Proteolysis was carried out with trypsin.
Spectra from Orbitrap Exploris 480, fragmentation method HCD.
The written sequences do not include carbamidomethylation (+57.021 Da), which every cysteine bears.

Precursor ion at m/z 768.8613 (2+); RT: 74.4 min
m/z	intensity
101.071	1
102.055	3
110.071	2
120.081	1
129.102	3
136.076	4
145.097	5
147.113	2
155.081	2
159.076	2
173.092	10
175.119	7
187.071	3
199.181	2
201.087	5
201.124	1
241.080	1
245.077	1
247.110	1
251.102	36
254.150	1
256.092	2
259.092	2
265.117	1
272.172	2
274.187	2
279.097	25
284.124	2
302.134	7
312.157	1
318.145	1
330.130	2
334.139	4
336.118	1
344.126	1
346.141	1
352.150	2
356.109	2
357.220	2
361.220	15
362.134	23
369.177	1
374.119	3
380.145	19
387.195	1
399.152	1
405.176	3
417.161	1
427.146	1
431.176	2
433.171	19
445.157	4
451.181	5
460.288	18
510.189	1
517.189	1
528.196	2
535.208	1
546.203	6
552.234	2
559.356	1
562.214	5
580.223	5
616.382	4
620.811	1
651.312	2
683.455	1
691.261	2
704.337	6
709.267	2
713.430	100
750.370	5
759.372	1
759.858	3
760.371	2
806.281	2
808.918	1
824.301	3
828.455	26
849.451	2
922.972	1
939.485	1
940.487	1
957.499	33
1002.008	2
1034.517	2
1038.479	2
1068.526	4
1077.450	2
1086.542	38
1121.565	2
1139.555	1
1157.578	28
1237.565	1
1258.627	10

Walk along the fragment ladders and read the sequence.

Taking the precursor at m/z 768.8613 with its charge of 2+, we get a neutral mass of 1535.708 Da.

y ions in order from the C-terminus, measured from water plus a proton (19.018):
y1 175.119: +156.101 = R
y2 274.187: +99.068 = V
y3 361.220: +87.033 = S
y4 460.288: +99.068 = V
y5 559.356: +99.068 = V
y6 616.382: +57.026 = G
y7 713.430: +97.048 = P
y8 828.455: +115.025 = D
y9 957.499: +129.044 = E
y10 1086.542: +129.043 = E
y11 1157.578: +71.036 = A
y12 1258.627: +101.049 = T
From: last y ion; to: whole peptide (MH+); difference: 278.09 = a gap (could be D + Y, or M + M(+15.99), in either order)

b fragments, read from the N-terminus, starting with one proton (1.007):
b2 279.097: +278.090 = a gap (could be D + Y, or F + M, or M + M(+15.99), in either order)
b3 380.145: +101.048 = T
b4 451.181: +71.036 = A
b5 580.223: +129.042 = E
b6 709.267: +129.044 = E
b7 824.301: +115.034 = D

Result: <gap 278.090>TAEEDPGVVSVR, incomplete where a mass is shown.

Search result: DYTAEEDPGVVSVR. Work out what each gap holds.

278.090: DY, 278.090 by calculation
The peptide's calculated mass is 1535.710 Da.

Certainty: 99%
Explained peaks:
* 175.119 = y1
* 274.187 = y2
* 361.220 = y3
* 460.288 = y4
* 559.356 = y5
* 616.382 = y6
* 713.430 = y7
* 357.220 = y7++
* 828.455 = y8
* 957.499 = y9
* 1086.542 = y10
* 1157.578 = y11
* 1258.627 = y12
* 279.097 = b2
* 380.145 = b3
* 451.181 = b4
* 580.223 = b5
* 709.267 = b6
* 824.301 = b7
* 939.485 = y9-H2O
* 1068.526 = y10-H2O
* 620.811 = y12-H2O++
* 362.134 = b3-H2O
* 433.171 = b4-H2O
* 562.214 = b5-H2O
* 691.261 = b6-H2O
* 806.281 = b7-H2O
* 251.102 = a2
* 352.150 = a3
* 759.858 = parent-H2O++
* 145.097 = int(TA-CO)
* 155.081 = int(PG)
* 173.092 = int(TA)
* 201.087 = int(AE)
* 241.080 = int(EE-H2O)
* 245.077 = int(ED)
* 247.110 = int(YT-H2O)
* 254.150 = int(PGV)
* 259.092 = int(EE)
* 265.117 = int(YT)
* 284.124 = int(TAE-H2O)
* 302.134 = int(TAE)
* 330.130 = int(AEE)
* 356.109 = int(EED-H2O)
* 369.177 = int(DPGV)
* 374.119 = int(EED)
* 399.152 = int(EDPG)
* 431.176 = int(TAEE)
* 445.157 = int(AEED)
* 102.055 = Imm-E
* 136.076 = Imm-Y
* 940.487 = y9-H2O iso1